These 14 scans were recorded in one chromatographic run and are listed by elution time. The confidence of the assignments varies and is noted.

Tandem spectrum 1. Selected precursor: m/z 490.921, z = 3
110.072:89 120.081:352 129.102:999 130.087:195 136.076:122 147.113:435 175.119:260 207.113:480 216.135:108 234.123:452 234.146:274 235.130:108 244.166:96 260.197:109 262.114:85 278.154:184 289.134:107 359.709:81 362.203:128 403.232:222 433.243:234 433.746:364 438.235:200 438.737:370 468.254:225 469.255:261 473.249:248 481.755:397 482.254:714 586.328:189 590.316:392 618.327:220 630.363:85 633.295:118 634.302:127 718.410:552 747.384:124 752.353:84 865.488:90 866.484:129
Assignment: SFDKSKM(+15.99)NIVER selected as M+1
Probability: 55%
Runners-up: something else - 45%
Labelled peaks:
207.113 → a2
120.081 → F immonium
469.255 → precursor-CH4SO+++
175.119 → y1
403.232 → y3
618.327 → y10++
586.328 → y10-CH4SO++
630.363 → y5

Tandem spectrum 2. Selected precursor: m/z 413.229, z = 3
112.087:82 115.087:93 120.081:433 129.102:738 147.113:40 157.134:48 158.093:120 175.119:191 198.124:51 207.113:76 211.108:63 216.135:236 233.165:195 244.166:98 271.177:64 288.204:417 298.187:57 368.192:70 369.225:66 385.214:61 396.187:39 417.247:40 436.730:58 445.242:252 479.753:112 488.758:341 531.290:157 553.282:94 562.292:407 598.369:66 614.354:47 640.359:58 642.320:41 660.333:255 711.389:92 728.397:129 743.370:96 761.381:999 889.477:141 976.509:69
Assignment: IFSKTENEIR selected as M+1
Probability: 99%
Chemical formula: C54H89N15O18
Calculated mass: 1235.6510 Da
Explained intensity: 72%
Bond coverage: 9 of 9
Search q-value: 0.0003
Order not fixed by the main ion series: none
Labelled peaks:
761.381 → y6
120.081 → F immonium
288.204 → y2
562.292 → y9++
488.758 → y8++
660.333 → y5
445.242 → y7++
216.135 → internal SK
233.165 → a2
175.119 → y1
531.290 → y4
889.477 → y7
158.093 → y1-NH3
479.753 → y8-H2O++
743.370 → y6-H2O
553.282 → y9-H2O++
112.087 → R-NH3 immonium
976.509 → y8
271.177 → y2-NH3
436.730 → y7-NH3++
198.124 → internal SK-H2O
642.320 → y5-H2O
417.247 → y3

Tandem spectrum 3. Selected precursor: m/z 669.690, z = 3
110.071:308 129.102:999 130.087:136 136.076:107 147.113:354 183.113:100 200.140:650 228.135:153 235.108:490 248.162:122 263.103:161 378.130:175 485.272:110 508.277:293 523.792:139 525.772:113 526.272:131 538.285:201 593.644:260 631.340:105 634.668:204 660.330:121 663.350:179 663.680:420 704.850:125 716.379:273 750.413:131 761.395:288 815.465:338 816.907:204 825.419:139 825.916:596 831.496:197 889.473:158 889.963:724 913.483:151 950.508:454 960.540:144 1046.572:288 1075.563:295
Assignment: NLKEIVEEHYNKPYTK selected as M+2
Probability: 99%
Chemical formula: C91H141N23O28
Calculated mass: 2004.0316 Da
Explained intensity: 56%
Bond coverage: 9 of 15
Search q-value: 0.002
Order not fixed by the main ion series: N1-L2, I5-E8, N11-K12, P13-Y14
Labelled peaks:
129.102 → y1-H2O
200.140 → a2
825.916 → y13++ 13C
663.680 → precursor-NH3+++ 13C
147.113 → y1
110.071 → H immonium
1075.563 → b9-NH3
508.277 → y4
816.907 → y13-NH3++
538.285 → b9-NH3++
663.350 → precursor-NH3+++
889.473 → y14++
228.135 → b2
913.483 → y7
825.419 → y13++
130.087 → y1-NH3
526.272 → y8++ 13C
750.413 → y6
248.162 → y2
525.772 → y8++
485.272 → b4
136.076 → Y immonium

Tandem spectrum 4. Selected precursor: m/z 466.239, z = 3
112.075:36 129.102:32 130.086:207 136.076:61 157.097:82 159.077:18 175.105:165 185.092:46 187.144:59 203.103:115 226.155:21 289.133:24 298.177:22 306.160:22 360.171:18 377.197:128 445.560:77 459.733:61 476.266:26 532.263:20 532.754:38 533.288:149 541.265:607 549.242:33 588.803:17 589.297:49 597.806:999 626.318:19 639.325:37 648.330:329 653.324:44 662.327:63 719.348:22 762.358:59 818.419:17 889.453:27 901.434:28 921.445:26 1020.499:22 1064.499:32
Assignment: TTIYRNDGVAMR
Probability: 99%
Chemical formula: C58H97N19O19S
Calculated mass: 1395.6929 Da
Explained intensity: 84%
Bond coverage: 9 of 11
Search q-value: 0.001
Order not fixed by the main ion series: N6-D7, M11-R12
Labelled peaks:
597.806 → y10++
541.265 → y9++
648.330 → y11++
175.105 → a2
533.288 → y5
377.197 → y3
203.103 → b2
157.097 → internal GV
136.076 → Y immonium
459.733 → y8++
762.358 → y7
589.297 → y10-NH3++
185.092 → b2-H2O
532.754 → y9-NH3++
639.325 → y11-H2O++
549.242 → internal YRND
1064.499 → y9-NH3
129.102 → internal GV-CO
901.434 → y8-NH3
476.266 → y4
921.445 → b8
289.133 → y2-NH3
306.160 → y2
298.177 → b3-H2O
532.263 → y9-H2O++
360.171 → y3-NH3
588.803 → y10-H2O++

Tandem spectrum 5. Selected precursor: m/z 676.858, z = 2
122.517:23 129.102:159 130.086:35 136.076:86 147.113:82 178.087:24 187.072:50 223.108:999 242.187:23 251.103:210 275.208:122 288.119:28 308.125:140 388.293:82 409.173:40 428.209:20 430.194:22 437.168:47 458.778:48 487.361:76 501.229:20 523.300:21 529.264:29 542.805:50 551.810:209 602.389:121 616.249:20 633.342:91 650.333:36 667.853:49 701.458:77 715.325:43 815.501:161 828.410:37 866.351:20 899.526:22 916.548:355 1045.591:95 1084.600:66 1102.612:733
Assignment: SYGETNVDVIKK
Probability: 50%
Runners-up: SYGETNVDVLKK - 50%
Labelled peaks under the best match:
223.108 → a2
1102.612 → y10
916.548 → y8
251.103 → b2
551.810 → y10++
815.501 → y7
129.102 → y1-H2O
308.125 → b3
275.208 → y2
602.389 → y5
1045.591 → y9
633.342 → y11++
136.076 → Y immonium
388.293 → y3
147.113 → y1
701.458 → y6
487.361 → y4
1084.600 → y10-H2O
187.072 → internal GE
542.805 → y10-H2O++
667.853 → precursor-H2O++
458.778 → y8++
437.168 → b4
409.173 → a4
130.086 → y1-NH3
288.119 → internal GET
242.187 → internal IK
430.194 → internal TNVD
899.526 → y8-NH3
523.300 → y9++
866.351 → b8

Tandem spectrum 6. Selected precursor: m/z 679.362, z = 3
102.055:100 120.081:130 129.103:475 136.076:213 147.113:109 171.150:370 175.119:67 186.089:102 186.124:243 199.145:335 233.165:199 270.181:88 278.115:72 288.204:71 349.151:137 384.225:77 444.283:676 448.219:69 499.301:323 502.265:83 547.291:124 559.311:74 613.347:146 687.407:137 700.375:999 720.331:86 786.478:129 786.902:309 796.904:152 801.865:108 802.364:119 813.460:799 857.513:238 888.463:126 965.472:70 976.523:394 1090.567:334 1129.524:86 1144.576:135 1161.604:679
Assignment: LFGKW(+15.99)DSETVAVKDPSLK
Probability: 35%
Runners-up: something else - 65%
Labelled peaks:
444.283 → y4
129.103 → y1-H2O
786.902 → y14-H2O++
857.513 → y8
233.165 → a2
796.904 → b14++
687.407 → y6
120.081 → F immonium
786.478 → y7
888.463 → y16++
147.113 → y1
102.055 → E immonium
270.181 → internal VAV
559.311 → y5

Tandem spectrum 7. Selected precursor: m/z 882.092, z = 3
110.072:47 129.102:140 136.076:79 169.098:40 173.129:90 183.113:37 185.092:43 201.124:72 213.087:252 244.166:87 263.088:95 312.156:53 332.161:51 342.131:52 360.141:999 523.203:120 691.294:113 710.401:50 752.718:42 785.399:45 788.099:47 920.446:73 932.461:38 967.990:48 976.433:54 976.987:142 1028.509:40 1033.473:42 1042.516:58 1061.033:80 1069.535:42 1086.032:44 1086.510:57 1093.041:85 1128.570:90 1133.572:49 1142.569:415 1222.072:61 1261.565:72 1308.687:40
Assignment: VTEEEEKMGLDLAEHKLPAYPDE selected as M+1
Probability: 99%
Chemical formula: C115H179N27O42S
Calculated mass: 2642.2422 Da
Explained intensity: 78%
Bond coverage: 10 of 22
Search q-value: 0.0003
Order not fixed by the main ion series: V1-T2, E6-M8, G9-D11, L12-E14, H15-K16, P18-A19, D22-E23
Labelled peaks:
360.141 → y3
1142.569 → b20++
213.087 → internal PD
976.987 → b17++
523.203 → y4
691.294 → y6
263.088 → y2
173.129 → a2
1061.033 → b19++
136.076 → Y immonium
920.446 → b16++
201.124 → b2
1261.565 → b11
1222.072 → y21++
976.433 → b8
312.156 → b3-H2O
342.131 → y3-H2O
332.161 → internal PAY
967.990 → b17-H2O++
110.072 → H immonium
185.092 → internal PD-CO
1069.535 → y9
169.098 → internal PA
1028.509 → y18++
183.113 → b2-H2O

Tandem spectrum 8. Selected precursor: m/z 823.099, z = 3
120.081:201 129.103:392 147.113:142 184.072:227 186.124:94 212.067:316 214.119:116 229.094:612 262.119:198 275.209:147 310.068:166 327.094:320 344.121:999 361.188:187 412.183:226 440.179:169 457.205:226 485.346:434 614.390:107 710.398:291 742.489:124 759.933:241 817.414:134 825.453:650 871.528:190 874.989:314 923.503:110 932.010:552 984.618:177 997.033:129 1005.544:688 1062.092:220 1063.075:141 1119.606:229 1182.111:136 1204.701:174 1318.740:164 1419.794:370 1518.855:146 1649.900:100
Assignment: NNDLFNVMVTNGYIEKEPLKK selected as M+1
Probability: 99%
Chemical formula: C110H176N28O34S
Calculated mass: 2465.2624 Da
Explained intensity: 90%
Bond coverage: 17 of 20
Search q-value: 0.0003
Order not fixed by the main ion series: G12-Y13, P18-L19
Labelled peaks:
344.121 → b3
1005.544 → y17++
825.453 → y14++
229.094 → b2
932.010 → y16++
485.346 → y4
129.103 → y1-H2O
1419.794 → y12
327.094 → b3-NH3
212.067 → b2-NH3
874.989 → y15++
710.398 → y12++
759.933 → y13++
1119.606 → y19++
457.205 → b4
1062.092 → y18++
120.081 → F immonium
262.119 → internal FN
871.528 → y7
361.188 → internal FNV
984.618 → y8
1204.701 → y10
440.179 → b4-NH3
1318.740 → y11
275.209 → y2
1518.855 → y13
147.113 → y1
997.033 → y17-NH3++
742.489 → y6
214.119 → internal NV
923.503 → y16-NH3++
614.390 → y5
1649.900 → y14
186.124 → internal NV-CO

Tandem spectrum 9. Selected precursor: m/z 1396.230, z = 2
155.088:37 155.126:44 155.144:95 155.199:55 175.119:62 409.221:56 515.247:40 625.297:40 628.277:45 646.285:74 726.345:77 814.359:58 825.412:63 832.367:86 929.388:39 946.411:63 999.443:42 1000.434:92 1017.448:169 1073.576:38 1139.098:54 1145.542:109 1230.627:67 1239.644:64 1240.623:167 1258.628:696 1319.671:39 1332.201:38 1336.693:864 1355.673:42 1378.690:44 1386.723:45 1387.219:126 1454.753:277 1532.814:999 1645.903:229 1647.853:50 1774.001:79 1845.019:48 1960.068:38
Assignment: GASLGEMWNAKLPVPPAFVVTSEAYR selected as M+1
Probability: 99%
Chemical formula: C128H196N32O36S
Calculated mass: 2789.4211 Da
Explained intensity: 91%
Bond coverage: 15 of 25
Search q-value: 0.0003
Order not fixed by the main ion series: G1-E6, P16-V19, S22-E23, A24-Y25
Labelled peaks:
1532.814 → y14
1336.693 → y12
1258.628 → b12
1454.753 → b14
1645.903 → y15
1017.448 → b10
1240.623 → b12-H2O
1387.219 → precursor-NH3++
1145.542 → b11
1000.434 → b10-NH3
832.367 → b8
1774.001 → y16
726.345 → y6
646.285 → b7
1230.627 → a12
1239.644 → y11
946.411 → b9
825.412 → y7
175.119 → y1
814.359 → b8-H2O
409.221 → y3
1845.019 → y17
1386.723 → precursor-H2O++
628.277 → b7-H2O
1355.673 → b13
999.443 → b10-H2O
625.297 → y5
515.247 → b6
929.388 → b9-NH3
1319.671 → y12-NH3

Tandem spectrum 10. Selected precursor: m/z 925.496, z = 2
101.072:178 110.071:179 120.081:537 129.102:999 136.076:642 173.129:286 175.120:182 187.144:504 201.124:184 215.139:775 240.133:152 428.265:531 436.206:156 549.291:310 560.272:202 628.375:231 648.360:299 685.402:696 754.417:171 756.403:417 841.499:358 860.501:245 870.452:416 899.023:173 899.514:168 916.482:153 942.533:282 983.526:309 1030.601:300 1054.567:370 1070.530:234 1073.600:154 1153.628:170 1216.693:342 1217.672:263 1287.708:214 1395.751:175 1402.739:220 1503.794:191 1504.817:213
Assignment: TLMTDAGEGILVVLSDSK selected as M+1
Probability: 99%
Chemical formula: C79H137N19O29S
Calculated mass: 1847.9550 Da
Explained intensity: 39%
Bond coverage: 10 of 17
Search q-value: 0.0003
Order not fixed by the main ion series: T1-L2, G7-E8, G9-I10, L11-V12, S15-K18
Labelled peaks:
129.102 → y1-H2O
215.139 → b2
187.144 → a2
1216.693 → y12
549.291 → y5
1030.601 → y10
648.360 → y6
860.501 → y8
1402.739 → y14
1287.708 → y13
1503.794 → y15
1395.751 → b14-H2O
436.206 → y4
916.482 → precursor-NH3++

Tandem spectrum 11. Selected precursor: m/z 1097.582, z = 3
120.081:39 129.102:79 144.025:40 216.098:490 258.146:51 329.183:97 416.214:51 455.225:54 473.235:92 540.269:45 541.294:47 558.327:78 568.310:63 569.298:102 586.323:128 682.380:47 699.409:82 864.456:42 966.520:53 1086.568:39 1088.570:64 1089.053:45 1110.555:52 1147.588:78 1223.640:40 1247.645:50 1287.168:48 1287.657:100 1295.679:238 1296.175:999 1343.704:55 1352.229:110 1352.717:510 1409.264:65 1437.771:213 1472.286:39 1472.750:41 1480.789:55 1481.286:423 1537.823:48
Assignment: TNISGILPTVSEILENVQKN(+0.98)GDNALKEYTK selected as M+1
Probability: 65%
Runners-up: TNISGILPTVSEILEN(+0.98)VQKNGDNALKEYTK selected as M+1 - 15%; something else - 20%
Labelled peaks under the best match:
1296.175 → y23++
1352.717 → y24++
216.098 → b2
1481.286 → y27++
1437.771 → y26++
586.323 → b6
569.298 → b6-NH3
1287.657 → y23-NH3++
329.183 → b3
473.235 → b5
699.409 → b7
129.102 → y1-H2O
558.327 → a6
1147.588 → y20++
1409.264 → y25++
568.310 → b6-H2O
1343.704 → y24-H2O++
455.225 → b5-H2O
966.520 → y8
258.146 → internal KE
416.214 → b4
1247.645 → y22++
1287.168 → y23-H2O++
1537.823 → y28++
682.380 → b7-NH3
540.269 → y4
1472.750 → y27-NH3++
1472.286 → y27-H2O++

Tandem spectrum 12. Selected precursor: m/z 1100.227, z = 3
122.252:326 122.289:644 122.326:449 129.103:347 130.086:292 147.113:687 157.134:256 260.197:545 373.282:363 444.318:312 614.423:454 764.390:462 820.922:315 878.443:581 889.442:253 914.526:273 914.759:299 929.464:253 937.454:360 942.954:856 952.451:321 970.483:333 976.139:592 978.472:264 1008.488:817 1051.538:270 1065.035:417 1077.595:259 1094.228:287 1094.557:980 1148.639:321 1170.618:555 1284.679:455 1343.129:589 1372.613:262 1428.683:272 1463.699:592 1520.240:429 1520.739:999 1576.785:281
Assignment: no peptide assigned

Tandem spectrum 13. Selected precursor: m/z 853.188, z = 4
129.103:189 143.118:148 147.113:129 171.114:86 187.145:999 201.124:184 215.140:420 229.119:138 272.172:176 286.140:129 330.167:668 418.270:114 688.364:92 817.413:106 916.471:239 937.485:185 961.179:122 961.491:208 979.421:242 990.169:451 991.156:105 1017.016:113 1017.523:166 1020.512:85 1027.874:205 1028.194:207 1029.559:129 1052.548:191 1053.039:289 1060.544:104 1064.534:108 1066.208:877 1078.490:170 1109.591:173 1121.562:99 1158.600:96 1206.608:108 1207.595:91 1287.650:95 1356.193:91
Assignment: TLDISAVSNAQAIADEVEKILKVSEDDDTAVK, carrying a sodium ion in place of a proton (+21.982 Da) at an undetermined site
Probability: 40%
Runners-up: something else - 60%
Labelled peaks:
187.145 → a2
215.140 → b2
979.421 → y9
1052.548 → y19++
129.103 → y1-H2O
201.124 → y4-NH3++
1078.490 → y10
1017.523 → y18++ 13C
147.113 → y1
418.270 → y4
1017.016 → y18++
1206.608 → y11

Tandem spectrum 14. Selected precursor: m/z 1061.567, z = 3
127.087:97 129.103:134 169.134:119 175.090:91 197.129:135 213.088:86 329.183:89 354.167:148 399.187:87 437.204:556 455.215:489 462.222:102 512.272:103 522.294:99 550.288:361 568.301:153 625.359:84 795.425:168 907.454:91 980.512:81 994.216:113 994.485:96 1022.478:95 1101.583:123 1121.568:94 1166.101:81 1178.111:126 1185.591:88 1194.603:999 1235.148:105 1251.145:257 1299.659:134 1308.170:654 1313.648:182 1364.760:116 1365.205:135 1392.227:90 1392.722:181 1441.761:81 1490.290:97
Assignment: AMPVSDLIIEEISGKIQNEFSFETVGISK selected as M+1
Probability: 60%
Runners-up: something else - 40%
Labelled peaks:
1392.722 → y25++ 13C
129.103 → y1-H2O
1178.111 → y21++
1490.290 → y27++
1121.568 → y20++
175.090 → a2
1392.227 → y25++
1441.761 → y26++

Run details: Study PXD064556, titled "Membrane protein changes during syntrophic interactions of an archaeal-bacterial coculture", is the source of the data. The study's record names Nitratidesulfovibrio vulgaris str. Hildenborough and Methanococcus maripaludis S2. The sample: treatment: monoculture; material: whole cells; medium: CCMA medium, anaerobic, 37 °C; time: stationary phase. Digestion: trypsin. Measured on Orbitrap Exploris 480 (HCD).